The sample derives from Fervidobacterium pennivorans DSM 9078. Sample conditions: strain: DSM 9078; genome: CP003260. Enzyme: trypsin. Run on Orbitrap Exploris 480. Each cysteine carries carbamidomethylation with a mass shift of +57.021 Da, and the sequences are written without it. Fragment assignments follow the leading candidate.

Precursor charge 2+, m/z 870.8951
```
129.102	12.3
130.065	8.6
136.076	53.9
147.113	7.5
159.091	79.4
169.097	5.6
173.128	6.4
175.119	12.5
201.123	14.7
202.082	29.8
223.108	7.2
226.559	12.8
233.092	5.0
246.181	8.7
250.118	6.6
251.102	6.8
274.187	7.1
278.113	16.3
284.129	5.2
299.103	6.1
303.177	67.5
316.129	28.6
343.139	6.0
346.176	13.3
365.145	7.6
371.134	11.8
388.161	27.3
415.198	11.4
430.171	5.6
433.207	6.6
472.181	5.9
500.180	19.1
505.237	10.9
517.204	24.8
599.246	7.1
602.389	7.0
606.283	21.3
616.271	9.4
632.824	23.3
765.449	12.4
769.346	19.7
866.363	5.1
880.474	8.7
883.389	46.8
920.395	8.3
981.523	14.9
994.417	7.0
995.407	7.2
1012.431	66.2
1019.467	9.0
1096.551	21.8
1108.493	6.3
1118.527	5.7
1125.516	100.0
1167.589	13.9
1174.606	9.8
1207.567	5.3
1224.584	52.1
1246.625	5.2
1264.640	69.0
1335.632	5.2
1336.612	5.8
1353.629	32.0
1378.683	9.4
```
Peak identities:
mz,ion
175.119,y1
303.177,y2
505.237,y4
606.283,y5
769.346,y6
883.389,y7
1012.431,y8
1125.516,y9
1224.584,y10
1353.629,y11
202.082,b2
388.161,b3
517.204,b4
616.271,b5
866.363,y7-NH3
994.417,y8-H2O
995.407,y8-NH3
1108.493,y9-NH3
1207.567,y10-NH3
1336.612,y11-NH3
371.134,b3-NH3
500.180,b4-NH3
599.246,b5-NH3
250.118,internal NY-CO
278.113,internal NY
316.129,internal WE
415.198,internal WEV
430.171,internal NWE
136.076,imm. Y
159.091,imm. W
Best match: SNWEVLENYTSDQR - confident
Precursor error: +0.3 ppm; Cleavages seen: 11 of 13; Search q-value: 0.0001; Observed mass: 1739.776 Da; Order taken from the database: S1-N2, S11-D12